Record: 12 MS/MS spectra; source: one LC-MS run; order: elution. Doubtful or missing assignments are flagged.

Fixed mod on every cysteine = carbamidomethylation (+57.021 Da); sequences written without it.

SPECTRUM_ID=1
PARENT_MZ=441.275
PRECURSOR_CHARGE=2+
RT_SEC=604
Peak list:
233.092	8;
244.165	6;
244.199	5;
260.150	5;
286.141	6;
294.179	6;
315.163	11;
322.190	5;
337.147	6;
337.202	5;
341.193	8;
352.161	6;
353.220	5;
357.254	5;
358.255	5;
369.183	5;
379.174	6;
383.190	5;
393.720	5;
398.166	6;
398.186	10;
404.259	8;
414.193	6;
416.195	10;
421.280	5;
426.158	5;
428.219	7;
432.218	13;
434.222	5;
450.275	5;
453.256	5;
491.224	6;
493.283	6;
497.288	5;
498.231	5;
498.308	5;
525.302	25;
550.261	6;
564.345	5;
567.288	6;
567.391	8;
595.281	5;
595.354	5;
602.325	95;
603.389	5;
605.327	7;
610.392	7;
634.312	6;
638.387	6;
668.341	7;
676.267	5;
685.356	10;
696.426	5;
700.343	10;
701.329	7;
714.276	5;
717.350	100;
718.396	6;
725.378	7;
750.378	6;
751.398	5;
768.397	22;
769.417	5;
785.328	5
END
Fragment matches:
m/z 244.165: y2
m/z 357.254: y3
m/z 567.391: y5
m/z 696.426: y6
m/z 315.163: b3
m/z 525.302: b5
m/z 638.387: b6
m/z 610.392: a6
Proposed peptide: GKEPLIPK (tentative, 45%); alternatively GKEPIIPK (tentative, 45%)
Measured neutral mass: 880.535 Da

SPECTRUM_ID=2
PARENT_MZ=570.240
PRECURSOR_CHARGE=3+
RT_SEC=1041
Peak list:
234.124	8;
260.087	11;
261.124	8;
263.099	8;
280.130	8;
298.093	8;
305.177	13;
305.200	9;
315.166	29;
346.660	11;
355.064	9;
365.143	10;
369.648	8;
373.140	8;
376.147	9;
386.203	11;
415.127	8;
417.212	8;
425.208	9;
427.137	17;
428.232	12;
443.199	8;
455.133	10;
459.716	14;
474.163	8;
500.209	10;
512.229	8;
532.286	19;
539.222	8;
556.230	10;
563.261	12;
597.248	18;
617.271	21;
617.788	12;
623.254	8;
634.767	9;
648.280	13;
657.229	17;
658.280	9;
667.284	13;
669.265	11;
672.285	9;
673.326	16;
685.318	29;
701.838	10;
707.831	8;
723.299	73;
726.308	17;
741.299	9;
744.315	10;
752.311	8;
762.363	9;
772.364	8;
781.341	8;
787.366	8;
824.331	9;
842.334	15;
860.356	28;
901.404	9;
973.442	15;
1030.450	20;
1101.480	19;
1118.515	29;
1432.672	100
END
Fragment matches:
m/z 305.177: y3
m/z 563.261: y5
m/z 723.299: y6
m/z 860.356: y7
m/z 973.442: y8
m/z 667.284: y12^2
m/z 781.341: y14^2
m/z 261.124: b2
m/z 376.147: b3
m/z 842.334: y7-H2O
m/z 658.280: y12-H2O^2
m/z 260.087: internal DGS
m/z 427.137: internal HCE
Proposed peptide: M(ox)IDGSSEIHCEETGK (firm, 99%)
Mods: oxidation on M1 | Calculated mass: 1707.7080 Da | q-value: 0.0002 | Measured neutral mass: 1707.698 Da

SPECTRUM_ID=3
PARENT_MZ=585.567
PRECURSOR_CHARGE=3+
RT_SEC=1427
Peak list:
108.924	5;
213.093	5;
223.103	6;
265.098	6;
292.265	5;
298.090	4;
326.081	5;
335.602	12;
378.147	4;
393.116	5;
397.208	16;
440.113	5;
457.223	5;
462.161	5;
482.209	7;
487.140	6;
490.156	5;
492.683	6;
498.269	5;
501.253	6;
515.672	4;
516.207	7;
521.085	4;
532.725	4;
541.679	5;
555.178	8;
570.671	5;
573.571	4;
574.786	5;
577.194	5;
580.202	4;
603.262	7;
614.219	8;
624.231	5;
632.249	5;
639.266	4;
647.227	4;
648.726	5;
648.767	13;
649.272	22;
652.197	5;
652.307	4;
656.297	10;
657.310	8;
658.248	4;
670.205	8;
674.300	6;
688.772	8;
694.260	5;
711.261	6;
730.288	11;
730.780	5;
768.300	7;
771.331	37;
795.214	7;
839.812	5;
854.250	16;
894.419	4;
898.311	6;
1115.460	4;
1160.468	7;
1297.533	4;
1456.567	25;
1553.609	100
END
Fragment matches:
m/z 397.208: y3
m/z 656.297: y5
m/z 771.331: y6
m/z 648.767: y10^2
m/z 1456.567: y11
m/z 1553.609: y12
m/z 492.683: b8^2
m/z 768.300: y12-H2O^2
m/z 854.250: b7-NH3
m/z 541.679: b9-NH3^2
m/z 462.161: internal DCVS
m/z 555.178: internal PCHC
m/z 670.205: internal PCHCD
Proposed peptide: SNPCHCDIDCVSYK (good, 90%)
Mods: only the fixed ones | Calculated mass: 1753.6858 Da | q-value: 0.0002 | Measured neutral mass: 1753.679 Da

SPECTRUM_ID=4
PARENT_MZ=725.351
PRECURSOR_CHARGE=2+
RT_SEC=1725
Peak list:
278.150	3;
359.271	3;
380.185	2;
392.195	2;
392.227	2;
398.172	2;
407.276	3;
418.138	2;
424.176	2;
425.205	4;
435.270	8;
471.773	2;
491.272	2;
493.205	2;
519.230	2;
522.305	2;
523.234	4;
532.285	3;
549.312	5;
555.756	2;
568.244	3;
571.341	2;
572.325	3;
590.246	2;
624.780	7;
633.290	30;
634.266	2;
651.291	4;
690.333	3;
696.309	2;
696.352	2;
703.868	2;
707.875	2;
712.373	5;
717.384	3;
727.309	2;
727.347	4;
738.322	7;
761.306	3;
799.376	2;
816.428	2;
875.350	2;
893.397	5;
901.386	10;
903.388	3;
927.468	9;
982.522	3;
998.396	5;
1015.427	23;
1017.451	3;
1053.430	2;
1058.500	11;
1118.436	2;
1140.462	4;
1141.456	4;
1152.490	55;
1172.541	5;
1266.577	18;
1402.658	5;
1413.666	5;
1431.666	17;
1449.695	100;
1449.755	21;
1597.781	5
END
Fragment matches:
m/z 278.150: y2
m/z 392.195: y3
m/z 523.234: y4
m/z 651.291: y5
m/z 738.322: y6
m/z 901.386: y7
m/z 1015.427: y8
m/z 1152.490: y9
m/z 633.290: y10^2
m/z 435.270: b4
m/z 549.312: b5
m/z 712.373: b6
m/z 927.468: b8
m/z 1058.500: b9
m/z 1172.541: b10
m/z 634.266: y5-NH3
m/z 998.396: y8-NH3
m/z 624.780: y10-NH3^2
m/z 532.285: b5-NH3
m/z 407.276: a4
m/z 1449.695: precursor
Proposed peptide: AIIHNYSQMNMK (firm, 99%)
Mods: none | Calculated mass: 1448.6904 Da | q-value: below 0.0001 | Measured neutral mass: 1448.687 Da

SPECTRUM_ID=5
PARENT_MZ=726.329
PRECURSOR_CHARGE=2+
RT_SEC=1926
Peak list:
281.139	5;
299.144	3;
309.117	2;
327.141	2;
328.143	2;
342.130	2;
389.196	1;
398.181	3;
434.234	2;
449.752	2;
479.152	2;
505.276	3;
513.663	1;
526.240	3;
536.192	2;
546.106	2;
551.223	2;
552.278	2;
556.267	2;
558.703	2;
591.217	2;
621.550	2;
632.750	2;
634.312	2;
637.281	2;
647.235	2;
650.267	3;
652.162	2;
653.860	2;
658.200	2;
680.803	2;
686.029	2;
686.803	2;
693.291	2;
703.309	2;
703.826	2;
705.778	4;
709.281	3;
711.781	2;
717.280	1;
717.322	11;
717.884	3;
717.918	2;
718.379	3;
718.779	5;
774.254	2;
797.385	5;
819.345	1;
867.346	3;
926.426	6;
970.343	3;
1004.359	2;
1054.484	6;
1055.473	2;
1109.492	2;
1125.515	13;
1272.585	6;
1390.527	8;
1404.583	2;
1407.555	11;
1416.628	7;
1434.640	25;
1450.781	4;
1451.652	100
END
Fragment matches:
m/z 505.276: y4
m/z 634.312: y5
m/z 926.426: y7
m/z 1054.484: y8
m/z 398.181: b3
m/z 526.240: b4
m/z 717.322: precursor-H2O^2
m/z 1451.652: precursor
Proposed peptide: M(ox)LHQYEESRDK (good, 90%)
Mods: oxidation on M1 | Calculated mass: 1450.6511 Da | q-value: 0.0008 | Measured neutral mass: 1450.643 Da

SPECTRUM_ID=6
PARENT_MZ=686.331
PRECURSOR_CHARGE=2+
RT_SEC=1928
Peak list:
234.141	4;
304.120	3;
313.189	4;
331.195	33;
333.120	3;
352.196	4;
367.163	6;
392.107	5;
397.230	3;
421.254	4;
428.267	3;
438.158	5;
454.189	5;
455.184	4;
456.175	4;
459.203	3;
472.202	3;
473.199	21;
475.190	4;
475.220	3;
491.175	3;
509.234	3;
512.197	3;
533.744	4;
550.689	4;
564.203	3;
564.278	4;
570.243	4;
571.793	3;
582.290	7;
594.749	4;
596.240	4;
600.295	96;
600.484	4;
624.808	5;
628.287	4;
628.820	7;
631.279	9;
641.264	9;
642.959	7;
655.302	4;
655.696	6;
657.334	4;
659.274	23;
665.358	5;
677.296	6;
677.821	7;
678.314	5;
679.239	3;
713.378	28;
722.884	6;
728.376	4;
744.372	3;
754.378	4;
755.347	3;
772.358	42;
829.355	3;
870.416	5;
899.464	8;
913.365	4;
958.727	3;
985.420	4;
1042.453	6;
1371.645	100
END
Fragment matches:
m/z 234.141: y2
m/z 331.195: y3
m/z 600.295: y6
m/z 713.378: y7
m/z 899.464: y8
m/z 571.793: y10^2
m/z 628.820: y11^2
m/z 473.199: b4
m/z 659.274: b5
m/z 772.358: b6
m/z 313.189: y3-H2O
m/z 582.290: y6-H2O
m/z 455.184: b4-H2O
m/z 456.175: b4-NH3
m/z 641.264: b5-H2O
m/z 631.279: a5
m/z 1371.645: precursor
m/z 454.189: internal PGDPS
Proposed peptide: DNDKWIPGDPSK (firm, 99%)
Mods: none | Calculated mass: 1370.6466 Da | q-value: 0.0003 | Measured neutral mass: 1370.647 Da

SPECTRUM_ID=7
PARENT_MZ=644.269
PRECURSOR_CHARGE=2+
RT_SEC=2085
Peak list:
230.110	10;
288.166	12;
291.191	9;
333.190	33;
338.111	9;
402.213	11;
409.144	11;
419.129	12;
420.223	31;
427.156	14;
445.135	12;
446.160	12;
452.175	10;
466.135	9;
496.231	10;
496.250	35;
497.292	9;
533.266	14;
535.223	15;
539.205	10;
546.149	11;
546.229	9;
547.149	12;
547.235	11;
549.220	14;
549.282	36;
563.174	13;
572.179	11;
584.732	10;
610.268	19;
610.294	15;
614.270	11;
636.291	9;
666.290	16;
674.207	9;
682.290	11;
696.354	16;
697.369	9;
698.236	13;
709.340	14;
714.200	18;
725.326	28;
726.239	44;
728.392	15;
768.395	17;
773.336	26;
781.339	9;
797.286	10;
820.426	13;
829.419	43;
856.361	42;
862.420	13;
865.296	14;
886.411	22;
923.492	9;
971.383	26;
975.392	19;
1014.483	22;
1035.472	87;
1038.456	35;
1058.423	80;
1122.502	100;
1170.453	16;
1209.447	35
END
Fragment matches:
m/z 333.190: y2
m/z 496.250: y3
m/z 610.294: y4
m/z 725.326: y5
m/z 856.361: y6
m/z 971.383: y7
m/z 1058.423: y8
m/z 230.110: b2
m/z 584.732: y9-H2O^2
Proposed peptide: TQSDMDNYWK (firm, 99%)
Mods: none | Calculated mass: 1286.5238 Da | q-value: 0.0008 | Measured neutral mass: 1286.523 Da

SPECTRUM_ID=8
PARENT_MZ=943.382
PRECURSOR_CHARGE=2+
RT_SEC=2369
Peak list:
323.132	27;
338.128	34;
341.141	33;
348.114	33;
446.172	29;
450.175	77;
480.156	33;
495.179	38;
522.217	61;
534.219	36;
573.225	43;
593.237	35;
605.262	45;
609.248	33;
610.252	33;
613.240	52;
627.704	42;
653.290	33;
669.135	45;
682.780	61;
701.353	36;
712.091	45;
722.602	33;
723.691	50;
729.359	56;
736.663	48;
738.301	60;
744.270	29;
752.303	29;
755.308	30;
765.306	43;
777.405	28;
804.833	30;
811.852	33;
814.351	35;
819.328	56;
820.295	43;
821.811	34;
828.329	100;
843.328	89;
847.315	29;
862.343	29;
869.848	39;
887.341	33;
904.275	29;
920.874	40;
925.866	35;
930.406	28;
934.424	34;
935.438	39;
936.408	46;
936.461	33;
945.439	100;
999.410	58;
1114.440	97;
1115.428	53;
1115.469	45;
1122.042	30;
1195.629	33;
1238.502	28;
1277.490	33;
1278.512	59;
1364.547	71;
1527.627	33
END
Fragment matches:
m/z 450.175: y3
m/z 613.240: y4
m/z 843.328: y6
m/z 999.410: y8
m/z 1114.440: y9
m/z 1277.490: y10
m/z 1364.547: y11
m/z 682.780: y11^2
m/z 1527.627: y12
m/z 828.329: y13^2
m/z 522.217: b4
m/z 609.248: b5
m/z 887.341: b7
m/z 755.308: y12-H2O^2
m/z 819.328: y13-H2O^2
m/z 869.848: y14-H2O^2
m/z 341.141: b3-H2O
Proposed peptide: ETQYSYDGVTEYCDR (firm, 99%)
Mods: only the fixed ones | Calculated mass: 1884.7472 Da | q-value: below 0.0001 | Measured neutral mass: 1884.749 Da

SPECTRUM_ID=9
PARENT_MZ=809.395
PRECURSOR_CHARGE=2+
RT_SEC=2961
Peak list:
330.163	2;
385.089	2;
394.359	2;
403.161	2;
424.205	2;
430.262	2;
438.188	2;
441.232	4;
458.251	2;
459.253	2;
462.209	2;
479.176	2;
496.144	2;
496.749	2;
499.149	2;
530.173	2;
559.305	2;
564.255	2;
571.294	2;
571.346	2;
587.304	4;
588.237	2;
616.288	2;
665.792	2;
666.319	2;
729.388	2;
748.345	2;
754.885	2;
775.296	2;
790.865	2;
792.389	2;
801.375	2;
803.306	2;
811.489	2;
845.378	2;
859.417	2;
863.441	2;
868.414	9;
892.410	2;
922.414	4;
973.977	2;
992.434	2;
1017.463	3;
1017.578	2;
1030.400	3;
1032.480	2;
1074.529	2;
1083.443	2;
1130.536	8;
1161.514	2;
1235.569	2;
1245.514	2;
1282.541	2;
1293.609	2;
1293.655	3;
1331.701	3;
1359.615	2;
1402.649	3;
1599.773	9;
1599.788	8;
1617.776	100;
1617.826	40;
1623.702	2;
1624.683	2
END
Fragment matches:
m/z 868.414: y7
m/z 1402.649: y11
m/z 587.304: b5
m/z 922.414: b8
m/z 1245.514: b10
m/z 441.232: b4-NH3
m/z 559.305: a5
m/z 1617.776: precursor
Proposed peptide: KSIEEYGDCYLLK (good, 90%)
Mods: only the fixed ones | Calculated mass: 1616.7756 Da | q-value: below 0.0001 | Measured neutral mass: 1616.775 Da

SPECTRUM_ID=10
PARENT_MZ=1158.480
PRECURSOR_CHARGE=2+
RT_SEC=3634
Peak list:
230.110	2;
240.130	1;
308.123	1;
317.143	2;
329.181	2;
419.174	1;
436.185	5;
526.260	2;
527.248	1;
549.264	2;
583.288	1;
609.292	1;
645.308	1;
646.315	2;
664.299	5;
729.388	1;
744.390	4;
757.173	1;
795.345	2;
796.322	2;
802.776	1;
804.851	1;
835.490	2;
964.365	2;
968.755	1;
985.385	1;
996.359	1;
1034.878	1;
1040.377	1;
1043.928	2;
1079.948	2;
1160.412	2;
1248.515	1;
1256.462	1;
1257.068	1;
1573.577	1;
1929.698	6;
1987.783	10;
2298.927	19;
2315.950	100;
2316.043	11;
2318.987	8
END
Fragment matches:
m/z 436.185: y3
m/z 549.264: y4
m/z 664.299: y5
m/z 795.345: y6
m/z 1987.783: y16
m/z 1043.928: y17^2
m/z 230.110: b3
m/z 329.181: b4
m/z 645.308: b7
m/z 744.390: b8
m/z 1248.515: b12
m/z 985.385: y16-H2O^2
m/z 526.260: b6-H2O
m/z 527.248: b6-NH3
m/z 2315.950: precursor
Proposed peptide: SAAVSQTVDNCDCLMDLECK (good, 90%)
Mods: only the fixed ones | Calculated mass: 2314.9538 Da | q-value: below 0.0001 | Measured neutral mass: 2314.945 Da

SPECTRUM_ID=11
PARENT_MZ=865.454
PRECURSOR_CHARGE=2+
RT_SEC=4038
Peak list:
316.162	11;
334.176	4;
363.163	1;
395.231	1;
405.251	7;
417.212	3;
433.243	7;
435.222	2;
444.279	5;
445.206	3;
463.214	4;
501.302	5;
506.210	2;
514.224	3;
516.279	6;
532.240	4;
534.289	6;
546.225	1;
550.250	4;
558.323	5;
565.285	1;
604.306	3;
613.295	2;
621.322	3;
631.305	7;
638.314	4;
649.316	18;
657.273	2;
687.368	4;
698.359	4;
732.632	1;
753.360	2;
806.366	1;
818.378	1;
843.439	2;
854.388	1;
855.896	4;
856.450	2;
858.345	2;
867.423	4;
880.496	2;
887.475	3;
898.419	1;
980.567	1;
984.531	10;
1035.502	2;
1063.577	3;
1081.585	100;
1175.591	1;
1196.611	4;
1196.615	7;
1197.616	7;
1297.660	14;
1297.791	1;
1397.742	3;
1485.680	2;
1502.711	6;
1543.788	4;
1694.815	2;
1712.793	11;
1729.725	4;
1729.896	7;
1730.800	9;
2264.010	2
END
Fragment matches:
m/z 444.279: y4
m/z 558.323: y5
m/z 687.368: y6
m/z 887.475: y8
m/z 984.531: y9
m/z 1081.585: y10
m/z 1196.615: y11
m/z 1297.660: y12
m/z 1543.788: y14
m/z 334.176: b3
m/z 433.243: b4
m/z 534.289: b5
m/z 649.316: b6
m/z 1063.577: y10-H2O
m/z 316.162: b3-H2O
m/z 516.279: b5-H2O
m/z 631.305: b6-H2O
m/z 405.251: a4
m/z 621.322: a6
m/z 856.450: precursor-H2O^2
m/z 1729.896: precursor
m/z 395.231: internal PPSL
m/z 435.222: internal SFVT
m/z 463.214: internal FVTD
m/z 638.314: internal PPSLEN
m/z 1197.616: y11 13C
Proposed peptide: VSFVTDPPSLENPSIK (firm, 99%)
Mods: none | Calculated mass: 1728.8934 Da | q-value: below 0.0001 | Measured neutral mass: 1728.893 Da

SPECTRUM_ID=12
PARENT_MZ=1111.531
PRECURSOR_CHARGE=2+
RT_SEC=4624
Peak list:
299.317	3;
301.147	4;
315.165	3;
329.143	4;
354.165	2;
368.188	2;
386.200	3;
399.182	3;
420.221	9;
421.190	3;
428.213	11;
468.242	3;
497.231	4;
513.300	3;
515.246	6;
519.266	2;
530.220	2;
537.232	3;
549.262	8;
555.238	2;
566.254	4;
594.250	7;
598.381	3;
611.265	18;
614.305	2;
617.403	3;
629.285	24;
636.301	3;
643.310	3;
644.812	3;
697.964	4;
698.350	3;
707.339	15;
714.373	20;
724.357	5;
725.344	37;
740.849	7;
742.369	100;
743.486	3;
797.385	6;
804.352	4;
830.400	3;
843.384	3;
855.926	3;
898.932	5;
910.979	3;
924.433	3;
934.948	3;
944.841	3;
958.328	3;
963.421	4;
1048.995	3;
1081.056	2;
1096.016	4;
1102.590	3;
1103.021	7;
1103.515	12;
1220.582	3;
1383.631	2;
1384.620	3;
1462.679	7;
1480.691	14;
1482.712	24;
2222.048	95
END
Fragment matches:
m/z 420.221: y3
m/z 549.262: y4
m/z 963.421: y8
m/z 1220.582: y11
m/z 1383.631: y12
m/z 1480.691: y13
m/z 740.849: y13^2
m/z 797.385: y14^2
m/z 428.213: b5
m/z 515.246: b6
m/z 629.285: b7
m/z 742.369: b8
m/z 830.400: y7-H2O
m/z 1462.679: y13-H2O
m/z 924.433: y17-H2O^2
m/z 497.231: b6-H2O
m/z 611.265: b7-H2O
m/z 724.357: b8-H2O
m/z 725.344: b8-NH3
m/z 714.373: a8
m/z 1103.021: precursor-NH3^2
m/z 2222.048: precursor
m/z 315.165: internal SNI
m/z 386.200: internal ASNI
m/z 1103.515: precursor-NH3^2 13C
Proposed peptide: GAEVASNIPYGSLDEAVEWSK (good, 90%)
Mods: none | Calculated mass: 2221.0539 Da | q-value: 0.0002 | Measured neutral mass: 2221.047 Da

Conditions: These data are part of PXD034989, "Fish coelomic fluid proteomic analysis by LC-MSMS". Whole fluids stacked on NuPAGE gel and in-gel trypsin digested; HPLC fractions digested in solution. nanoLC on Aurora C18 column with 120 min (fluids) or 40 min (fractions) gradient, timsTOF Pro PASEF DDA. Proteolytic enzyme: trypsin. Measurements were performed with timsTOF Pro as the instrument.